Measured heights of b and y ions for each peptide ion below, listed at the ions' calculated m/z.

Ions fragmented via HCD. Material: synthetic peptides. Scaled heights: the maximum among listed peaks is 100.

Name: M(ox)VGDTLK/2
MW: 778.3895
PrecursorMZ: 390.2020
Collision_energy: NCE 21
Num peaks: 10
147.113 16 y1
247.111 19 b2
260.197 7 y2
304.133 2 b3
361.245 10 y3
419.159 4 b4
476.271 2 y4
520.207 2 b5
533.293 100 y5
632.361 20 y6

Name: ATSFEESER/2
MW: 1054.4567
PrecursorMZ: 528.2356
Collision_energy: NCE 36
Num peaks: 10
173.092 19 b2
175.119 20 y1
304.162 3 y2
391.194 26 y3
398.677 3 y6(2+)
520.236 53 y4
649.279 89 y5
796.347 51 y6
883.379 100 y7
984.427 5 y8

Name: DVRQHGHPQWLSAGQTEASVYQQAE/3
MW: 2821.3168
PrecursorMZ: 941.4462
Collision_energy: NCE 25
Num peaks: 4
999.980 33 b18(2+)
1093.030 100 b20(2+)
1174.562 67 b21(2+)
1238.591 33 b22(2+)

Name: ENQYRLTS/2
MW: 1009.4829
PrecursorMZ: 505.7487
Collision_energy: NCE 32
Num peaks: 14
106.050 34 y1
207.098 28 y2
244.093 11 b2
320.177 8 y5(2+)
346.162 3 b5(2+)
372.151 4 b3
384.206 3 y6(2+)
476.283 57 y4
639.346 100 y5
691.316 15 b5
767.405 76 y6
804.400 8 b6
881.448 11 y7
905.448 3 b7

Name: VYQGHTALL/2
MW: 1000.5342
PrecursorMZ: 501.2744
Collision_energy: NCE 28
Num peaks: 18
132.102 83 y1
245.186 39 y2
263.139 53 b2
343.666 7 b6(2+)
379.185 25 b7(2+)
391.198 8 b3
417.271 2 y4
435.727 5 b8(2+)
448.219 1 b4
451.740 19 y8(2+)
554.330 15 y5
585.278 11 b5
611.351 37 y6
686.326 14 b6
739.410 81 y7
757.363 100 b7
870.447 66 b8
902.473 48 y8

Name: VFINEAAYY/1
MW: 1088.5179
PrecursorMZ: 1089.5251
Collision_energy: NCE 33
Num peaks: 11
182.081 3 y1
247.144 100 b2
345.145 21 y2
360.228 18 b3
416.182 1 y3
474.271 15 b4
487.219 7 y4
603.314 29 b5
674.351 17 b6
745.388 12 b7
908.451 2 b8

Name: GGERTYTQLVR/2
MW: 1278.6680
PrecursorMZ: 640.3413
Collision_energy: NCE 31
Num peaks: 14
175.119 100 y1
274.187 9 y2
387.271 10 y3
400.194 18 b4
501.242 5 b5
503.751 8 b9(2+)
515.330 6 y4
518.799 66 y8(2+)
616.378 34 y5
779.441 38 y6
880.489 56 y7
893.411 42 b8
1006.495 55 b9
1105.564 51 b10

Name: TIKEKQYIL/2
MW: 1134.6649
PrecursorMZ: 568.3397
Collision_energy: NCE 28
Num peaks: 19
132.102 13 y1
215.139 53 b2
245.186 28 y2
343.234 3 b3
364.719 2 b6(2+)
408.249 2 y3
446.250 31 b7(2+)
461.274 85 y7(2+)
472.277 12 b4
502.792 91 b8(2+)
517.816 10 y8(2+)
536.308 2 y4
600.372 7 b5
664.403 11 y5
728.430 17 b6
793.445 28 y6
891.493 38 b7
921.540 100 y7
1004.578 13 b8